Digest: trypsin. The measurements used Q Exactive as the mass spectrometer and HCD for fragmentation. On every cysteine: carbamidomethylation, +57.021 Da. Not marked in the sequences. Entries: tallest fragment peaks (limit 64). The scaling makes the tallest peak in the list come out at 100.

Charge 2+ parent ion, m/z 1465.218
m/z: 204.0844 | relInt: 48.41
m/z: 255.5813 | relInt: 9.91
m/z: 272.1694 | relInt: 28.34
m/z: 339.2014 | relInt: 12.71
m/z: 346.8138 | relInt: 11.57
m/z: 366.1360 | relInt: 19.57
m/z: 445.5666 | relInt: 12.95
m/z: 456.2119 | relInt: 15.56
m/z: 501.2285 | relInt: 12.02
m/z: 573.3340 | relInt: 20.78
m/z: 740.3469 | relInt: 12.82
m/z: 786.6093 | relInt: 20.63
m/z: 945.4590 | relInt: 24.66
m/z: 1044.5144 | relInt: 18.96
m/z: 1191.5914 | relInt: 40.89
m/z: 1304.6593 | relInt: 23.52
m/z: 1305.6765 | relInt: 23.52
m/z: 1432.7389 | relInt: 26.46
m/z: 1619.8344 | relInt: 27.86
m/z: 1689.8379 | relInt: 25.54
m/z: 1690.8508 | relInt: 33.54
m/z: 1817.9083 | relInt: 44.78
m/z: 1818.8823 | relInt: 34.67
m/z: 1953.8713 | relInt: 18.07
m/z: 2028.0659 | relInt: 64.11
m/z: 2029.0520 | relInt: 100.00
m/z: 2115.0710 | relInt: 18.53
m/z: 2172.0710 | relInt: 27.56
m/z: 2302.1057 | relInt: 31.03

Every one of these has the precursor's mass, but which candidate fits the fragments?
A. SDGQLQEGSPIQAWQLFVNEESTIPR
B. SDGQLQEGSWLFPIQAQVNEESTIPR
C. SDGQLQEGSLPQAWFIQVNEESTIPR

Answer: A

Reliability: secure, 99%
Annotation:
2028.07	y17
1817.91	y15
1191.59	y10
1690.85	y14 13C
272.17	y2
2172.07	y19
1432.74	y12
1689.84	y14
945.46	y8
1304.66	y11
573.33	y5
1044.51	y9
2115.07	y18
339.20	int. PIQ
501.23	b5